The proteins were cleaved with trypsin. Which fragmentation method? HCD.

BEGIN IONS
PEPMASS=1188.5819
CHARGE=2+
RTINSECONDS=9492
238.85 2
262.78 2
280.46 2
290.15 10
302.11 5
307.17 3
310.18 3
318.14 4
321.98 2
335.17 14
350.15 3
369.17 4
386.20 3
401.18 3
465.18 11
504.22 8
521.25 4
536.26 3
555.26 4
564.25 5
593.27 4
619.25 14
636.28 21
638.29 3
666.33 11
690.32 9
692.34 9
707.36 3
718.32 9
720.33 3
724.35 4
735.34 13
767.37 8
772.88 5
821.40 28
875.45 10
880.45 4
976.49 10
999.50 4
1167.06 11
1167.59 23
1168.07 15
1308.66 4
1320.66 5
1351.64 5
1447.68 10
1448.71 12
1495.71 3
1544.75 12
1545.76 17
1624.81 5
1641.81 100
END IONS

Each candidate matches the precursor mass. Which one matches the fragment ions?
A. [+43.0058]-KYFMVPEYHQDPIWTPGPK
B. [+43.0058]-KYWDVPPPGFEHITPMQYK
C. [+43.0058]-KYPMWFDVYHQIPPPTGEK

Candidate B: [+43.0058]-KYWDVPPPGFEHITPMQYK.

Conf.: confident
Identified fragments:
- 302.11: int(WD)
- 307.17: a2
- 310.18: y2
- 318.14: b2-NH3
- 335.17: b2
- 350.15: int(YW)
- 401.18: int(WDV)
- 465.18: int(YWD)
- 504.22: b3-NH3
- 521.25: b3
- 564.25: int(YWDV)
- 619.25: b4-NH3
- 636.28: b4
- 666.33: y5
- 718.32: b5-NH3
- 724.35: y12^2
- 735.34: b5
- 767.37: y6
- 772.88: y13^2
- 821.40: y14^2
- 880.45: y7
- 999.50: y8-H2O
- 1447.68: y12
- 1544.75: y13
- 1545.76: y13 isotope
- 1641.81: y14